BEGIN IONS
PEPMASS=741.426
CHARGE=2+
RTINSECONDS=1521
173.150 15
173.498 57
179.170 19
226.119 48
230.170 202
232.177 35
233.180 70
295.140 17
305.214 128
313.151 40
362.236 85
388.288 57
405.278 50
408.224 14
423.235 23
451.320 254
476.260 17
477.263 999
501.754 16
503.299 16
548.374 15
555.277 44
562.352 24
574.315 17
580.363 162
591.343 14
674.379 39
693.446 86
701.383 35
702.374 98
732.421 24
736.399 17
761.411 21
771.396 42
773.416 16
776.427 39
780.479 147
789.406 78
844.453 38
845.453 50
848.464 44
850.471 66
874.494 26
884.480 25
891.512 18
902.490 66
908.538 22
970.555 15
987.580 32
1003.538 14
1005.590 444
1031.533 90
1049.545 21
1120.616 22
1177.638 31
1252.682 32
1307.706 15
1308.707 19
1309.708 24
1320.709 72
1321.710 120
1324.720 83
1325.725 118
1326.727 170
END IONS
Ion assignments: 226.119 [internal PQ]; 295.140 [internal PQS-18]; 305.214 [cleaved tag]; 313.151 [internal PQS]; 362.236 [b1]; 451.320 [y1]; 477.263 [b2]; 503.299 [y6^2]; 555.277 [internal PQSLE]; 562.352 [y2-18]; 574.315 [b3]; 580.363 [y2]; 674.379 [a4]; 693.446 [y3]; 702.374 [b4]; 732.421 [parent-18^2]; 761.411 [a5]; 771.396 [b5-18]; 780.479 [y4]; 789.406 [b5]; 874.494 [a6]; 884.480 [b6-18]; 891.512 [y5-17]; 902.490 [b6]; 908.538 [y5]; 987.580 [y6-18]; 1003.538 [a7]; 1005.590 [y6]; 1031.533 [b7]; 1120.616 [y7]
Assignment: [TMTpro]-GDPQSLEK[TMTpro]
Probability correct: 0.99
Chemical formula: C52[13C]14H110N12[15N]4O21 | Calculated mass: 1480.8383 Da | Matched intensity: 66% | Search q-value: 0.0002 | From protein: G protein-regulated inducer of neurite outgrowth 1 (Gprin1, A0A8I6AJM0) | Protein's organism: Rattus norvegicus | Stretches of unproven order: none

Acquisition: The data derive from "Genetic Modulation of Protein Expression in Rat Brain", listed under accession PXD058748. The biological source of the sample is Rattus norvegicus. Sample details: material: whole brain. Proteolysis: trypsin. Fragmentation was carried out by HCD, with Orbitrap Fusion as the instrument.